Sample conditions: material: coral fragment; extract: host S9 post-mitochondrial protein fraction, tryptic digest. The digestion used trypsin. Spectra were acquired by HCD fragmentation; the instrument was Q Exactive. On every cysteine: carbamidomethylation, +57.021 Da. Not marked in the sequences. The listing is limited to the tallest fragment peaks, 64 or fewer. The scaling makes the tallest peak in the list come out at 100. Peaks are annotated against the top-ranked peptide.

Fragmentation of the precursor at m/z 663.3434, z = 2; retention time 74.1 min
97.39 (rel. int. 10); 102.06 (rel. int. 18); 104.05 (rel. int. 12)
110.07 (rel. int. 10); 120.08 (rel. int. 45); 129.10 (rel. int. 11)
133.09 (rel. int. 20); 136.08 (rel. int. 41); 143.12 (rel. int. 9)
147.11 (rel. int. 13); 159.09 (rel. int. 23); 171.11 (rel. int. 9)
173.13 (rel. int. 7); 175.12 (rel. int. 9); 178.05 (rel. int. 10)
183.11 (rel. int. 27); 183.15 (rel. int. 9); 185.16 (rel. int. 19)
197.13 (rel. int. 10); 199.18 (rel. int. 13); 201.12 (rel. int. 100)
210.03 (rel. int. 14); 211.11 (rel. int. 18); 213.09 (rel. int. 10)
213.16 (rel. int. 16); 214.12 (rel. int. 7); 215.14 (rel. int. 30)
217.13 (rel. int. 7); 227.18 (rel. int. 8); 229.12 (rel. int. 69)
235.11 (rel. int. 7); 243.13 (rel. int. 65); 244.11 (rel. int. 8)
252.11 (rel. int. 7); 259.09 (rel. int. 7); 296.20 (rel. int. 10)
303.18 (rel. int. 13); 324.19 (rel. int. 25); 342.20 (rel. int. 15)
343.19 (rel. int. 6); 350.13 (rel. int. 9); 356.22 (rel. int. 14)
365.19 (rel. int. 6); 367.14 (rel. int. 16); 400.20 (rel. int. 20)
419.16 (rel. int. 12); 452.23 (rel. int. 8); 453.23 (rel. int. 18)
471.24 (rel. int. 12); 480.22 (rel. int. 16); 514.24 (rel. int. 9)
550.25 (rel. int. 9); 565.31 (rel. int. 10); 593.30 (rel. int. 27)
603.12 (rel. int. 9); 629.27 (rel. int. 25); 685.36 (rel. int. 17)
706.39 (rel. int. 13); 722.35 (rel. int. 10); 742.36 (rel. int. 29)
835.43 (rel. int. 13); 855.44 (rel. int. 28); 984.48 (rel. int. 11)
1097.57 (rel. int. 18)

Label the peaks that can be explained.
102.06 a1
104.05 imm. M
110.07 imm. H
201.12 a2
211.11 b2-H2O
229.12 b2
324.19 b3-H2O
342.20 b3
356.22 internal LEL
365.19 internal NHL
367.14 internal DNH
400.20 y3
453.23 b4-H2O
471.24 b4
480.22 internal IDNH
514.24 y4
629.27 y5
742.36 y6
855.44 y7
984.48 y8
1097.57 y9

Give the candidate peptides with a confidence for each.
1. EVLELIDNHLM (almost certain)